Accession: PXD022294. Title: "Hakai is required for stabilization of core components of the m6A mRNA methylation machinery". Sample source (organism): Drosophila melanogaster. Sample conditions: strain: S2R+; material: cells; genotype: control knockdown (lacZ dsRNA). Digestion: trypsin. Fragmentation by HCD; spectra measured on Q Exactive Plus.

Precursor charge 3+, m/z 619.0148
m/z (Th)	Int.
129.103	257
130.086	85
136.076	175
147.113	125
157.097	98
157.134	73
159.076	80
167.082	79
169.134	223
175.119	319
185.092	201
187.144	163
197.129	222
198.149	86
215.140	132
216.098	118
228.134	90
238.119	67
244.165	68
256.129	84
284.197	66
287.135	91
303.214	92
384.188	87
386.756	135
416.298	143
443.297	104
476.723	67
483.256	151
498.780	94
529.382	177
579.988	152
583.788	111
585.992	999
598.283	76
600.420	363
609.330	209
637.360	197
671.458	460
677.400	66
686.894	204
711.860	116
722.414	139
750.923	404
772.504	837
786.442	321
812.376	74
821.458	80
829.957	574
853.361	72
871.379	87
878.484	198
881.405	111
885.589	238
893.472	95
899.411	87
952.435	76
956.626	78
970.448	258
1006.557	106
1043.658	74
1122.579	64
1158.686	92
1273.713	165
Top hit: VPSAGAVDDSALTAALLKR
ID confidence: high
Formula: C80H139N23O27
Calculated monoisotopic mass: 1854.0211 Da
Precursor error: +0.8 ppm
Intensity explained: 79%
Bonds covered: 18 of 18
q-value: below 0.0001
From protein: Interleukin enhancer-binding factor 2 homolog (CG5641, Q9VG73)
Organism: Drosophila melanogaster
Measured neutral mass: 1854.023 Da
Matched peaks: y1 +R (175.119) | y2 +K (303.214) | y3 +L (416.298) | y4 +L (529.382) | y5 +A (600.420) | y6 +A (671.458) | y7 +T (772.504) | y7^2+ (386.756) | y8 +L (885.589) | y8^2+ (443.297) | y9 +A (956.626) | y10 +S (1043.658) | y11 +D (1158.686) | y12 +D (1273.713) | y12^2+ (637.360) | y13^2+ +V (686.894) | y14^2+ +A (722.414) | y15^2+ +G (750.923) | y16^2+ +A (786.442) | y17^2+ +S (829.957) | y18^2+ +P (878.484) | y18^3+ (585.992) | b2 +VP (197.129) | b6 (483.256) | b9 +VDD (812.376) | b10 +S (899.411) | b11 +A (970.448) | b10-H2O (881.405) | b11-H2O (952.435) | a2 (169.134) | int. PS-CO (157.097) | int. SA (159.076) | int. PS-H2O (167.082) | int. PS (185.092) | int. LT-CO (187.144) | int. LT (215.140) | int. SAG (216.098) | int. GAV (228.134) | int. PSA-H2O (238.119) | int. PSA (256.129) | int. SAGA (287.135) | int. PSAGA (384.188)